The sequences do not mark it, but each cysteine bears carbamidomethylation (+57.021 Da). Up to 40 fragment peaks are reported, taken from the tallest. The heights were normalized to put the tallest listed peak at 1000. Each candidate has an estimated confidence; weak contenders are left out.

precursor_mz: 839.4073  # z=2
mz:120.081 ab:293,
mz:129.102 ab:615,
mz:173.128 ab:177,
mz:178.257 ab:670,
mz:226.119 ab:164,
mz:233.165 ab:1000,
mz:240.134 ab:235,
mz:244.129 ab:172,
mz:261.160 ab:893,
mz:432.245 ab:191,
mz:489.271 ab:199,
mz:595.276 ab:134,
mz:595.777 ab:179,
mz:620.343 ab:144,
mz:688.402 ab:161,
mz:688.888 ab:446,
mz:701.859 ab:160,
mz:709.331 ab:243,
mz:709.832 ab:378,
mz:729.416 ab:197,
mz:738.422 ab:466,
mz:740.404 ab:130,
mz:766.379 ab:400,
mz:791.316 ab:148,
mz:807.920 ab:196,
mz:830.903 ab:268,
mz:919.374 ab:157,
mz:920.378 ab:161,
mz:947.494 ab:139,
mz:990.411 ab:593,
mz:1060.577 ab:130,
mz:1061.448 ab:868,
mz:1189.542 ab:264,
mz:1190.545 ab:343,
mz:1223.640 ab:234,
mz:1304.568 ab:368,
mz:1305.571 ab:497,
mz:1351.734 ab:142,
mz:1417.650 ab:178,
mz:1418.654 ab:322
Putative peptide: FLLDKAAQRDNEEE
Assignment confidence: almost certain, 99%
PTMs: none
Molecular formula: C71H112N20O27
Theoretical neutral mass: 1676.8006 Da
Precursor error: -0.3 ppm
Explained intensity: 57%
Bonds covered: 7 of 13
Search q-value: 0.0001
Neutral mass: 1676.800 Da
Residues the ladder does not order: F1-L2, R9-E14
Fragment matches:
mz:120.081 ab:293 imm. F,
mz:129.102 ab:615 none,
mz:173.128 ab:177 none,
mz:178.257 ab:670 none,
mz:226.119 ab:164 none,
mz:233.165 ab:1000 a2,
mz:240.134 ab:235 none,
mz:244.129 ab:172 int DK,
mz:261.160 ab:893 b2,
mz:432.245 ab:191 none,
mz:489.271 ab:199 b4,
mz:595.276 ab:134 y10++,
mz:595.777 ab:179 y10++ M+1,
mz:620.343 ab:144 none,
mz:688.402 ab:161 b6,
mz:688.888 ab:446 none,
mz:701.859 ab:160 none,
mz:709.331 ab:243 y12++,
mz:709.832 ab:378 y12++ M+1,
mz:729.416 ab:197 none,
mz:738.422 ab:466 none,
mz:740.404 ab:130 none,
mz:766.379 ab:400 none,
mz:791.316 ab:148 y6,
mz:807.920 ab:196 none,
mz:830.903 ab:268 none,
mz:919.374 ab:157 y7,
mz:920.378 ab:161 y7 M+1,
mz:947.494 ab:139 none,
mz:990.411 ab:593 y8,
mz:1060.577 ab:130 none,
mz:1061.448 ab:868 y9,
mz:1189.542 ab:264 y10,
mz:1190.545 ab:343 y10 M+1,
mz:1223.640 ab:234 none,
mz:1304.568 ab:368 y11,
mz:1305.571 ab:497 y11 M+1,
mz:1351.734 ab:142 none,
mz:1417.650 ab:178 y12,
mz:1418.654 ab:322 none

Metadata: Source organism: Homo sapiens. The study examines how ACAD10 and ACAD11 metabolize 4-hydroxy fatty acids and how ACAD10 is internally cleaved during maturation. This dataset contains proteomic analysis of HA-tagged ACAD10 pulled down from HepG2 cells, used to map the internal cleavage site of ACAD10 by searching with trypsin or GluC (semi-specific) digestion settings. Experimental condition: material: cell lysate affinity pull-down; extract: anti-HA pull-down. Enzyme: Glu-C. MS instrument: Orbitrap Fusion Lumos | fragmentation: HCD.